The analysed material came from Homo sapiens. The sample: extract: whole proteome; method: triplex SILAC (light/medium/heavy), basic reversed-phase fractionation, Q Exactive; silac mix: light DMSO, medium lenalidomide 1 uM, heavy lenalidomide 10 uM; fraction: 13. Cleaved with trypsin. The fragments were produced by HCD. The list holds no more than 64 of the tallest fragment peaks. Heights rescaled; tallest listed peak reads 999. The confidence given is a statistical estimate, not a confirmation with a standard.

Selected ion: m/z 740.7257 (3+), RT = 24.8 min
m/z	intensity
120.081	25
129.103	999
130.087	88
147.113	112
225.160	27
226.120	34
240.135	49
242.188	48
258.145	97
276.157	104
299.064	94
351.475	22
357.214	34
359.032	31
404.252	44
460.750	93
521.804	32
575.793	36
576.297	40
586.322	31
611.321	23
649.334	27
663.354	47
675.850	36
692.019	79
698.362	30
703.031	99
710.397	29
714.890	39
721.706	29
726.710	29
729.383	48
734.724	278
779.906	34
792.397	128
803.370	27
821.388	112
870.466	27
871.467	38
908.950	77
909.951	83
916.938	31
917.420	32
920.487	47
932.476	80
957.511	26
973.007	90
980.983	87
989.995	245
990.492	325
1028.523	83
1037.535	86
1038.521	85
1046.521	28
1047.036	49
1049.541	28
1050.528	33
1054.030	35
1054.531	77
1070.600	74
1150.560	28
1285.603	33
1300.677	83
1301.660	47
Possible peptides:
1. LKDLERDSLTEKEC[Carbamidomethyl]VKEK [firm]
Chemical formula: C93H162N26O34S | Calculated mass: 2219.1467 Da | Precursor mass error: +3.8 ppm | Protein match: DNA (cytosine-5)-methyltransferase 1 (DNMT1, P26358) | Species: Homo sapiens
Ions assigned:
y1-H2O	129.103
y1-NH3	130.087
y1	147.113
b2-NH3	225.160
b2	242.188
y2-H2O	258.145
y2	276.157
b3	357.214
y3	404.252
y7²⁺	460.750
y9²⁺	575.793
y9²⁺+i	576.297
b10²⁺	586.322
y5	663.354
y11²⁺	675.850
y17³⁺	703.031
b12²⁺	714.890
precursor-H2O³⁺	734.724
y6	792.397
b7	870.466
b15²⁺	908.950
y7	920.487
y15²⁺	932.476
b8	957.511
b16²⁺	973.007
y16-H2O²⁺	980.983
y16²⁺	989.995
y16²⁺+i	990.492
b17-H2O²⁺	1028.523
b17²⁺	1037.535
y8	1049.541
y17²⁺	1054.030
y17²⁺+i	1054.531
b9	1070.600
y9	1150.560
b11	1300.677